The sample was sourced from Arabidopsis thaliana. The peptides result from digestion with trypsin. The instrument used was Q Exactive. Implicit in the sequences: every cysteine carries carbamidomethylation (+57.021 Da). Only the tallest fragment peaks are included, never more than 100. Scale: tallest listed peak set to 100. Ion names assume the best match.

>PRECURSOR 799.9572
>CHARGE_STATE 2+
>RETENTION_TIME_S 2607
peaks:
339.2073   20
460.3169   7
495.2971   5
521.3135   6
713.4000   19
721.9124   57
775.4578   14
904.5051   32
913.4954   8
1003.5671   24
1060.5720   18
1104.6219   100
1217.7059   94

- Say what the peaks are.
  y4 = 460.3169, y7 = 775.4578, y8 = 904.5051, y9 = 1003.5671, y10 = 1104.6219, y11 = 1217.7059, y13 2+ = 721.9124, b5 = 495.2971, y13-NH3 2+ = 713.4000, internal-PQI = 339.2073

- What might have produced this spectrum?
  GVPQITVESVESLIK [99%]

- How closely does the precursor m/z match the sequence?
  The calculated value is m/z 799.9536, and the resulting error is +4.5 ppm.

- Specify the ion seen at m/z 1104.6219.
  m/z 1104.6219 = y10; the last 10 residues (TVESVESLIK), charge 1+.

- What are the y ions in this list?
  y4, y7, y8, y9, y10, y11 and y13.